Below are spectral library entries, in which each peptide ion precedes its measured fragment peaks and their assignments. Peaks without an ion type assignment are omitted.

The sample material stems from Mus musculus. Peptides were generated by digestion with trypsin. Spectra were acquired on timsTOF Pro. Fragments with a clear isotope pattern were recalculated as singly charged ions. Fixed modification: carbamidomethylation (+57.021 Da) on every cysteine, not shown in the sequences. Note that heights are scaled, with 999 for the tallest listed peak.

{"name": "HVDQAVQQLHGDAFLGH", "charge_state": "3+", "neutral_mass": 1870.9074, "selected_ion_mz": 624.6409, "mz": [244.091,480.218,523.264,544.292,551.258,618.970,641.309,659.303,691.831,700.342,716.332,765.372,773.875,778.379,809.894,853.380,906.432,1019.544,1077.519,1205.582,1717.843,1871.915], "I": [82,59,207,177,139,110,100,70,64,260,284,87,70,156,107,322,58,59,46,64,195,999], "ann": ["int GDA","b4","a5","y5","b5","p-NH3 3+","y6-H2O","y6","b13-NH3 2+","b13 2+","y7","b14-NH3 2+","b14 2+","b7","y15-NH3 2+","y8","b8","b9","y10-NH3","y11-NH3","y16-NH3","p"]}
Est. probability: 99%

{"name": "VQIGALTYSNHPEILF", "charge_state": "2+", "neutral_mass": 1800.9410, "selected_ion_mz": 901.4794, "mz": [279.165,341.216,469.278,554.367,582.356,618.349,665.401,683.397,787.919,809.927,846.475,892.962,956.489,1119.553,1220.593,1333.685,1461.740,1685.874], "I": [238,237,580,519,452,575,164,441,199,570,284,503,271,844,999,221,159,223], "ann": ["y2","b3","b5","a6","b6","y5","b7-H2O","b7","y14 2+","b15-H2O 2+","b8","p-NH3 2+","y8","y9","y10","y11","y13","y15-NH3"]}
Est. probability: 99%